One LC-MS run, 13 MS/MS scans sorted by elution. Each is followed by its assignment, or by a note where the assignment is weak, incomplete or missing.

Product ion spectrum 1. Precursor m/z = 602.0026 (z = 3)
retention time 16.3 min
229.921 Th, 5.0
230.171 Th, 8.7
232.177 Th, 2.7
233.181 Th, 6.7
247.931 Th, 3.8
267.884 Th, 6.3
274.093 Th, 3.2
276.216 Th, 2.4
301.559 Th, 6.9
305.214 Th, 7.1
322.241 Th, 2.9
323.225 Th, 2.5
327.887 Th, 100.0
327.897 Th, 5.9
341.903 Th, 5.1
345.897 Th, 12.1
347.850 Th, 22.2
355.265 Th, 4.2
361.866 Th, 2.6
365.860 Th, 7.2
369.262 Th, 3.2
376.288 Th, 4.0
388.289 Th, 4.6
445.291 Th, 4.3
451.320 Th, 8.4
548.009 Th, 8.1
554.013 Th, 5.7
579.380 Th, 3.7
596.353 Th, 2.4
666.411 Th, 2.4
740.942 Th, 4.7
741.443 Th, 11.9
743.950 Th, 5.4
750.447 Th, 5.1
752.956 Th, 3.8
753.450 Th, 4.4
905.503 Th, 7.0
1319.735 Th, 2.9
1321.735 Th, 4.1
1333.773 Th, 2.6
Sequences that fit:
1. (tmtpro)-K(tmtpro)M(ox)S(ph)SSGAK(tmtpro) (80%)
2. (tmtpro)-K(tmtpro)M(ox)SS(ph)SGAK(tmtpro) (10%)
The peaks do not settle the modification site.
Source protein: 2',3'-cyclic-nucleotide 3'-phosphodiesterase (Cnp, P16330); Organism: Mus musculus
Peak identities (best match):
mz,ion
451.320,y1
305.214,intact tag
753.450,y5
579.380,y3
369.262,b1²⁺
666.411,y4

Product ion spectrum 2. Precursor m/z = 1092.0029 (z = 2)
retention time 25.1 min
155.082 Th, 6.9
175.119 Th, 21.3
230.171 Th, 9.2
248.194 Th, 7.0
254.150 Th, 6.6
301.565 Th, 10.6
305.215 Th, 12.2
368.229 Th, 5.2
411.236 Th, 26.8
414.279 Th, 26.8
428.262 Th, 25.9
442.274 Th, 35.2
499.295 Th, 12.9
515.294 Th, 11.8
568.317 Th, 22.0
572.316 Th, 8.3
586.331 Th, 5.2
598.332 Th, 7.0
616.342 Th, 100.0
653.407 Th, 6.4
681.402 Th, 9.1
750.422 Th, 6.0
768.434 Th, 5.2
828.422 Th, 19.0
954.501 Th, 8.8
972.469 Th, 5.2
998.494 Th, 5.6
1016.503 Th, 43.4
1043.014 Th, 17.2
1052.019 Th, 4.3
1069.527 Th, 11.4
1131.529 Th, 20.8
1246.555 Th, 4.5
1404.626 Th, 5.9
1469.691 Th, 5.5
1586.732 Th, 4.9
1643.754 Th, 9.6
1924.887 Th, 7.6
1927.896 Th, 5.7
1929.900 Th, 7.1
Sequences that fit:
1. (tmtpro)-HGS(ph)LSADDSTPDTSPGVR (70%)
2. (tmtpro)-HGSLS(ph)ADDSTPDTSPGVR (25%)
The peaks do not settle the modification site.
Source protein: C2 calcium-dependent domain-containing protein 4C (C2cd4c, Q5HZI2); Organism: Mus musculus
Peak identities (best match):
mz,ion
616.342,y6
1016.503,y10
442.274,b1
411.236,y4-NH3
414.279,a1
428.262,y4
568.317,b3-H3PO4
175.119,y1
1131.529,y11
828.422,y8
1043.014,precursor-H3PO4²⁺
499.295,b2
305.215,intact tag
515.294,y5
1069.527,b8-H3PO4
1643.754,y17-H3PO4
681.402,b4-H3PO4
954.501,b7-H3PO4
598.332,y6-H2O
155.082,internal-PG
254.150,internal-PGV
1404.626,y14
998.494,y10-H2O
1469.691,b12-H3PO4
768.434,b5-H3PO4
1586.732,y16-H3PO4
1246.555,y12

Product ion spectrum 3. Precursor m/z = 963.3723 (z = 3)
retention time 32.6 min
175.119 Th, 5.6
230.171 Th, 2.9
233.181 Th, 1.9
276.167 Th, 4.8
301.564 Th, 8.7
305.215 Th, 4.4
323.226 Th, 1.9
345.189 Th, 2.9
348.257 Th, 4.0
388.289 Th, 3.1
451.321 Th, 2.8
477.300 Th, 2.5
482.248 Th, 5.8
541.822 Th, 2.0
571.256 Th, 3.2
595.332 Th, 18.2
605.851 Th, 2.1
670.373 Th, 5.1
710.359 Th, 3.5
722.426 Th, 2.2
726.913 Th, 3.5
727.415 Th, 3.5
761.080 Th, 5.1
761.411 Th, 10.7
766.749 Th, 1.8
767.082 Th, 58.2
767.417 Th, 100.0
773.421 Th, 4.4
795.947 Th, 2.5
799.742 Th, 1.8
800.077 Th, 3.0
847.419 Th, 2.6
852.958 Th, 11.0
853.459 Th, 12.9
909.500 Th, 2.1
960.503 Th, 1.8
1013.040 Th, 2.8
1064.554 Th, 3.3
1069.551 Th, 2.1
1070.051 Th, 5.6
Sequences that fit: no peptide assigned

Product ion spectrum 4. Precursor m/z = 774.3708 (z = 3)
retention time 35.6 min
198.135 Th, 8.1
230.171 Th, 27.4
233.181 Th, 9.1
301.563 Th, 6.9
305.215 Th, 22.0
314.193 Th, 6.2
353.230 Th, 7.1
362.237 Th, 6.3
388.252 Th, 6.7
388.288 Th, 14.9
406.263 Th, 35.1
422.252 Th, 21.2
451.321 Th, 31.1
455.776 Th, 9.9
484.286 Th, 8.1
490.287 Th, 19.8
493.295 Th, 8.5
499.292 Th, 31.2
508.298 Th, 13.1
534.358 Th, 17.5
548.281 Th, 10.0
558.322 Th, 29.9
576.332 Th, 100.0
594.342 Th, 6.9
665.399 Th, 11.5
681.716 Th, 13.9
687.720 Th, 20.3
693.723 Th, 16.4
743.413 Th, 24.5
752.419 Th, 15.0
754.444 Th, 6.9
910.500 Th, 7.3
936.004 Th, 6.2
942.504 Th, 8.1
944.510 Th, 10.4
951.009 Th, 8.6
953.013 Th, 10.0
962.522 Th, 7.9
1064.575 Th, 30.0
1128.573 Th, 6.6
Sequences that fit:
1. (tmtpro)-TSTPVRS(ph)PGGS(ph)TMM(ox)K(tmtpro) (35%)
2. (tmtpro)-TST(ph)PVRS(ph)PGGSTMM(ox)K(tmtpro) (25%)
3. (tmtpro)-TSTPVRS(ph)PGGST(ph)MM(ox)K(tmtpro) (25%)
4. something else (15%)
The peaks do not settle the modification site.
Source protein: Paralemmin-1 (Palm, Q9Z0P4); Organism: Mus musculus
Peak identities (best match):
mz,ion
576.332,b3-H2O
406.263,b1
451.321,y1
305.215,intact tag
534.358,y2-CH4SO
508.298,b7-H3PO4²⁺
665.399,y3-CH4SO
548.281,b7-H2O²⁺
493.295,b2
353.230,internal-PVR
594.342,b3

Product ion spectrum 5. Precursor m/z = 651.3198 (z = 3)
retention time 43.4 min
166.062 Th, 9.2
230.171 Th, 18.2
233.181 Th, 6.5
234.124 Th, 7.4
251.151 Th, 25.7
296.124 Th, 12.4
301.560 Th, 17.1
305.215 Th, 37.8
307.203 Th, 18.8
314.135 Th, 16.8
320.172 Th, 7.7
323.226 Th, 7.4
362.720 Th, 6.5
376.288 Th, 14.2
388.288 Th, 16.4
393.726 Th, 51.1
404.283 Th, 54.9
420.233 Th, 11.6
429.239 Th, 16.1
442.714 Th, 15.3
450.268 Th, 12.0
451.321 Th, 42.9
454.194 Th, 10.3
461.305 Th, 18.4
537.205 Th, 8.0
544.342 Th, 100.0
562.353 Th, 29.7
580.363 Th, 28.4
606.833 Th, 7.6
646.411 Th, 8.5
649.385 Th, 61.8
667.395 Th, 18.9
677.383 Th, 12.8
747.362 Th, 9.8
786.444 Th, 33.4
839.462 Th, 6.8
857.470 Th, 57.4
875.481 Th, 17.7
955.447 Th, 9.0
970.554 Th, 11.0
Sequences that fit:
1. (tmtpro)-VGT(ph)PTDIHS(ph)EK(tmtpro) (98%)
Cleavages seen: 7 of 10; Source protein: Ankyrin-2 (Ank2, Q8C8R3); Organism: Mus musculus
Peak identities:
mz,ion
544.342,b3-H3PO4
649.385,y3-H3PO4
857.470,b6-H3PO4
404.283,b1
393.726,y4-H3PO4²⁺
451.321,y1
305.215,intact tag
786.444,y4-H3PO4
562.353,y2-H2O
580.363,y2
251.151,internal-IH
461.305,b2
314.135,internal-PTD
442.714,y4²⁺
376.288,a1
296.124,internal-PTD-H2O
450.268,y5-H3PO4²⁺
970.554,b7-H3PO4
747.362,y3
955.447,b6
606.833,y8-H3PO4²⁺

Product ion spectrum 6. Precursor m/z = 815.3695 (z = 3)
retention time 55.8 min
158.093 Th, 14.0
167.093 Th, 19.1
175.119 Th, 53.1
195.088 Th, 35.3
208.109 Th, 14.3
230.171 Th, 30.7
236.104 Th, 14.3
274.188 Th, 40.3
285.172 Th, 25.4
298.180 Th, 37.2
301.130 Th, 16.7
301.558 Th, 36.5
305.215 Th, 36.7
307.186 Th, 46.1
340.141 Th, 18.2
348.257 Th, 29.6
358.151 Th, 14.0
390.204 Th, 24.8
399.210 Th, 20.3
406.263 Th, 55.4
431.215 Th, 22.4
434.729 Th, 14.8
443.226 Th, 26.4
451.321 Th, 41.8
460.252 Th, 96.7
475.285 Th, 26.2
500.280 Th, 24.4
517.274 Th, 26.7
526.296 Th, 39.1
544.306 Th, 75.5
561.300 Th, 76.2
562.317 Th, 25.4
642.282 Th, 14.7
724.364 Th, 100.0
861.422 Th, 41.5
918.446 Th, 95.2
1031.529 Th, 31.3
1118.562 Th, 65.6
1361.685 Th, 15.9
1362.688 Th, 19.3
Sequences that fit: no confident match

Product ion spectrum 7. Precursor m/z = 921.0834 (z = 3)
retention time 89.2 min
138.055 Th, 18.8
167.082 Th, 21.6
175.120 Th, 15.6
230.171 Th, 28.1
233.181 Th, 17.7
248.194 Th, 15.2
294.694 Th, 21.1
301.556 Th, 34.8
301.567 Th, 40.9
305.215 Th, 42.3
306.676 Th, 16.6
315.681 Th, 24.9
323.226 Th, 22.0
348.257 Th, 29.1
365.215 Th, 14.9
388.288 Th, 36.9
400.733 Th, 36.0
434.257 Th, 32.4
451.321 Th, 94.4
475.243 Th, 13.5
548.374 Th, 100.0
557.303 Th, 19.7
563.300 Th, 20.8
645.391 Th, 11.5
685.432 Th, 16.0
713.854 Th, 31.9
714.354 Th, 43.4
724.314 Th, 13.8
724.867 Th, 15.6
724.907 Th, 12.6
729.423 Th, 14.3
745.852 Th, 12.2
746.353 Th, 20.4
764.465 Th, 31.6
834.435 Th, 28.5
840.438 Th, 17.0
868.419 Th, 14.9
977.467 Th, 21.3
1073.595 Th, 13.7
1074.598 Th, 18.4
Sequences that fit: none found

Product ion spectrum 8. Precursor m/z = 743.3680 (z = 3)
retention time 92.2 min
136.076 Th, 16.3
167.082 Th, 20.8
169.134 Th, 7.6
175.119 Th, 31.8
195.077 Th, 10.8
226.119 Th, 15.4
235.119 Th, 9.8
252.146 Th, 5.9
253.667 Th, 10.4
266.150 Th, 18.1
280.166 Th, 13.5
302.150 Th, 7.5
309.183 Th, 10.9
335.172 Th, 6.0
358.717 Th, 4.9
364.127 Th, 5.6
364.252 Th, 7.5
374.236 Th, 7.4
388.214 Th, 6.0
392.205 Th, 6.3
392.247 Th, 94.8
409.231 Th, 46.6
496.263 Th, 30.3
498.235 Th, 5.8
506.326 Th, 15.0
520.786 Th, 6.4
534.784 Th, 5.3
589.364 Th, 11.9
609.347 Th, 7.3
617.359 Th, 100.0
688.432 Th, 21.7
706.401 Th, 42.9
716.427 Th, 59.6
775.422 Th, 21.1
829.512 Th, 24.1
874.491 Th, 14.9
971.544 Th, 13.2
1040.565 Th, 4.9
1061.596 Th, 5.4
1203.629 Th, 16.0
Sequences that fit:
1. (tmtpro)-SPQVLYS(ph)PVS(ph)PLSPHR (98%)
Cleavages seen: 9 of 15; Source protein: Protein bassoon (Bsn, O88737); Organism: Mus musculus
Peak identities:
mz,ion
617.359,b3
392.247,b1
716.427,b4
409.231,y3
706.401,y6
175.119,y1
496.263,y4
829.512,b5
688.432,a4
775.422,y7-H3PO4
136.076,imm. Y
226.119,internal-PQ
874.491,y8-H3PO4
971.544,y9-H3PO4
589.364,a3
235.119,internal-PH
364.252,a1
609.347,y5
392.205,y3-NH3
388.214,y7-H3PO4²⁺
364.127,internal-S(ph)PV
1061.596,b7-H3PO4

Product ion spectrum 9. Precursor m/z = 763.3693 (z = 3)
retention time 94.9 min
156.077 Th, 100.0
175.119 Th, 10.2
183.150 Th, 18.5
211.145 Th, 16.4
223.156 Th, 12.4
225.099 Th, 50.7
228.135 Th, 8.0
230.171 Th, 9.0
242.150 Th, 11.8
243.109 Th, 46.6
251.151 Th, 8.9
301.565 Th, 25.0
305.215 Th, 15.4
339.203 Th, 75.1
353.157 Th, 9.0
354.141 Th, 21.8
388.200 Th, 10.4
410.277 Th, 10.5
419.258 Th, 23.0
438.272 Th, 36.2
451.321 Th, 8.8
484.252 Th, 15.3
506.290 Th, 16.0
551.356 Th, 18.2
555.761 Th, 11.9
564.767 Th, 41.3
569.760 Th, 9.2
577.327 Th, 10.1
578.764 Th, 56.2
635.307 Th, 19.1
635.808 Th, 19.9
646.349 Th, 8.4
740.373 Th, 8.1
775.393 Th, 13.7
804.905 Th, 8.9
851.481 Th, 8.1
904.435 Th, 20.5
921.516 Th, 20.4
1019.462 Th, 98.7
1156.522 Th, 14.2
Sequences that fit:
1. (tmtpro)-NSAS(ph)EEDHLPLQVLQSH (99%)
Cleavages seen: 7 of 16; Source protein: Transient receptor potential cation channel subfamily V member 2 (Trpv2, Q9WTR1); Organism: Mus musculus
Peak identities:
mz,ion
156.077,y1
1019.462,b7-H3PO4
339.203,internal-PLQ
578.764,b8-H3PO4²⁺
225.099,y2-H2O
243.109,y2
438.272,internal-PLQV
419.258,b1
354.141,y3-NH3
904.435,b6-H3PO4
921.516,y8
635.808,b9-H3PO4²⁺+i
635.307,b9-H3PO4²⁺
183.150,internal-LP-CO
551.356,internal-PLQVL
211.145,internal-LP
506.290,b2
305.215,intact tag
484.252,y4
1156.522,b8-H3PO4
775.393,b5-H3PO4
223.156,internal-HL-CO
242.150,internal-LQ
577.327,b3
353.157,y3-H2O
251.151,internal-HL
646.349,b4-H3PO4
740.373,b11-H3PO4²⁺
228.135,internal-QV

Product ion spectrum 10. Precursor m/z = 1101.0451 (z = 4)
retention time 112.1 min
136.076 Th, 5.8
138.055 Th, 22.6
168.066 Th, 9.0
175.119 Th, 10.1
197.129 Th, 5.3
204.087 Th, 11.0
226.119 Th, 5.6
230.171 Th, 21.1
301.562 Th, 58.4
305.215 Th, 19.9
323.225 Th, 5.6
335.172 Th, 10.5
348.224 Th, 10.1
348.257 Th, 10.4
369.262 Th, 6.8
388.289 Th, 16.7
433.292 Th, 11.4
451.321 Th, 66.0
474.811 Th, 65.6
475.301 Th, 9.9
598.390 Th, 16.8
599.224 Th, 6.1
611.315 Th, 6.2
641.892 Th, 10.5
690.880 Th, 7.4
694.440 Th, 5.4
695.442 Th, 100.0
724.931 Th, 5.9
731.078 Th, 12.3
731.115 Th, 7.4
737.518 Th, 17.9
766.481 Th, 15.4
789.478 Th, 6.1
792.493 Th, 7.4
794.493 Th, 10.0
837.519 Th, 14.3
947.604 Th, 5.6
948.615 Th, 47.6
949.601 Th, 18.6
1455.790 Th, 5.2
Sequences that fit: no reliable match

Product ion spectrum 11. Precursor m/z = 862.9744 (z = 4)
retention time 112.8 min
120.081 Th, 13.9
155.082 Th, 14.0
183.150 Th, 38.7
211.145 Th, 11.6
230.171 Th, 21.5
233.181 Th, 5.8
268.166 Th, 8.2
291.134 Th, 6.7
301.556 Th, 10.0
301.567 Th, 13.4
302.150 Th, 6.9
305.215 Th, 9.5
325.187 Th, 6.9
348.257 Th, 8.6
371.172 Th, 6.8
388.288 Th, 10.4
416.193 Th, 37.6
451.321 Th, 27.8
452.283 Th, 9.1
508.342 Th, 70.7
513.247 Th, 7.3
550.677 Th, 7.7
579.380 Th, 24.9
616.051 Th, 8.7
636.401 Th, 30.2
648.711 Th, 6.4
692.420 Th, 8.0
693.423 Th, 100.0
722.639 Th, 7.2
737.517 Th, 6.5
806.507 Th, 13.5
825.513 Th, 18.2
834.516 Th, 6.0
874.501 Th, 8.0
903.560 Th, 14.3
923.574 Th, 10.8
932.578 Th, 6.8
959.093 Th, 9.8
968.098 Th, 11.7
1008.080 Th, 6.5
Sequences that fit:
1. (tmtpro)-K(tmtpro)K(tmtpro)S(ph)QS(ph)VDITAPGFNPLGGAGK(tmtpro) (45%)
2. (tmtpro)-K(tmtpro)K(tmtpro)SQS(ph)VDIT(ph)APGFNPLGGAGK(tmtpro) (20%)
3. (tmtpro)-K(tmtpro)K(tmtpro)S(ph)QSVDIT(ph)APGFNPLGGAGK(tmtpro) (20%)
The peaks do not settle the modification site.
Source protein: Oxidation resistance protein 1 (Oxr1, Q4KMM3); Organism: Mus musculus
Peak identities (best match):
mz,ion
693.423,y5
508.342,y2
183.150,internal-PL-CO
416.193,internal-PGFN
636.401,y4
451.321,y1
579.380,y3
903.560,y7
155.082,internal-PG
120.081,imm. F
806.507,y6
211.145,internal-PL
305.215,intact tag
452.283,y7²⁺
268.166,internal-PLG
874.501,b7-H3PO4²⁺
513.247,internal-PGFNP
325.187,internal-NPL
302.150,internal-PGF
737.517,b1

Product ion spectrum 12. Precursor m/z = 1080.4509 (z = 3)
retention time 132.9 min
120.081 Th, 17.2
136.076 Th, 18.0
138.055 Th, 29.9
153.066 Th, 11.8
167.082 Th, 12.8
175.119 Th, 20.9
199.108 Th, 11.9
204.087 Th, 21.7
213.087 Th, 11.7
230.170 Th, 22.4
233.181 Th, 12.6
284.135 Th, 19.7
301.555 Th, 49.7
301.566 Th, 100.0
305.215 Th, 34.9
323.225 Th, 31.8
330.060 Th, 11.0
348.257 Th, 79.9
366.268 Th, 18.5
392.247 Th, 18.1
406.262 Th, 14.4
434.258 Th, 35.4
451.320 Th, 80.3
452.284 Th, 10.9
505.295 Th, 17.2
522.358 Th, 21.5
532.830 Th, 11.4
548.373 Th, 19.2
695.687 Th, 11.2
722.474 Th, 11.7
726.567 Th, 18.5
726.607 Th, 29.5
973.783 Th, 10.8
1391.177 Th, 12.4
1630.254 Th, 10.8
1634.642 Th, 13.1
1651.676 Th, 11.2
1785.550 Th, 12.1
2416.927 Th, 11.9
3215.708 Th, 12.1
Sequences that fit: not identified

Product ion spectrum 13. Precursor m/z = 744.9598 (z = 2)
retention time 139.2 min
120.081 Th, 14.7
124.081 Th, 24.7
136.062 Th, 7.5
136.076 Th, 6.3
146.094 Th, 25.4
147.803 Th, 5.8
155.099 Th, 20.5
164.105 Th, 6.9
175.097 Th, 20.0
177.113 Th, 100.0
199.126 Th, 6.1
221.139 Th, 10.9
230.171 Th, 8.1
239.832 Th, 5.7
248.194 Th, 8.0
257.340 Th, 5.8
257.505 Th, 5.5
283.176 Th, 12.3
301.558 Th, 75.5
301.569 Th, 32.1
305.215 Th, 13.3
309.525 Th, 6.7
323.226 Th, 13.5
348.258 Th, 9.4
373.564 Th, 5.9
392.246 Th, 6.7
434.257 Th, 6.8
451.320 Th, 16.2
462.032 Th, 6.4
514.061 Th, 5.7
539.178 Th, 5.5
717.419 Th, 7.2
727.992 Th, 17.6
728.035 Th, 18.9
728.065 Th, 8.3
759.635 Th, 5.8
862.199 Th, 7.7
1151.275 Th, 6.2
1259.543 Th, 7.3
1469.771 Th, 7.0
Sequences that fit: not identified

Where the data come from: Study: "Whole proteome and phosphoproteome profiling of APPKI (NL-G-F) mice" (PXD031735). Sample organism: Mus musculus. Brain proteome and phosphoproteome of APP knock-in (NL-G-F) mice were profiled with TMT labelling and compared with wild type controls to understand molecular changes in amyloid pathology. Conditions of this sample: material: brain. The protease here was trypsin. MS instrument: Q Exactive HF | fragmentation: HCD.